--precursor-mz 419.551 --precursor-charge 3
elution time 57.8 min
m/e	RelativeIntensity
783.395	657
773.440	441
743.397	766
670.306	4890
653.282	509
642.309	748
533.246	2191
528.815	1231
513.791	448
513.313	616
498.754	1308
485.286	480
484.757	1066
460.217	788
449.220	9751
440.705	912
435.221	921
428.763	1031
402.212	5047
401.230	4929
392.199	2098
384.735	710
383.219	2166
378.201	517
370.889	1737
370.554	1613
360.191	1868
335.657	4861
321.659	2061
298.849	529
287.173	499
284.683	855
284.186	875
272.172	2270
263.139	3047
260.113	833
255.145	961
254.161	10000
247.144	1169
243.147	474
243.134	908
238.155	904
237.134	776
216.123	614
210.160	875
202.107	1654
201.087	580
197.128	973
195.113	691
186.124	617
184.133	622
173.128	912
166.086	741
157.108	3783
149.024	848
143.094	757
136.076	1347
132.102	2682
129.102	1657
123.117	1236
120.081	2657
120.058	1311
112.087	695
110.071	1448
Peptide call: RDFNHINVEL (confidence 99%)
Share of listed intensity explained: 34% | Backbone bonds with an ion: 6 of 9 | Source protein: Large ribosomal subunit protein uL6 (RPL9, P32969) | Protein positions: 36-45
What each peak is: 132.102 (y1), 533.246 (b4), 670.306 (b5), 335.657 (b5++), 783.395 (b6), 392.199 (b6++), 449.220 (b7++), 498.754 (b8++), 243.134 (y2-H2O), 653.282 (b5-NH3), 440.705 (b7-NH3++), 642.309 (a5), 110.071 (immonium H), 112.087 (immonium R-NH3), 120.081 (immonium F)

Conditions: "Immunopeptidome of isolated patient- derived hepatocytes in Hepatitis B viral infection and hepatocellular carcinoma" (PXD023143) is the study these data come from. The origin of the sample is Homo sapiens. Conditions of this sample: extract: HLA-I bound peptides (immunoprecipitation). The peptides were not produced by a protease digestion step. Precursors were fragmented using HCD; instrument: Orbitrap Fusion Lumos.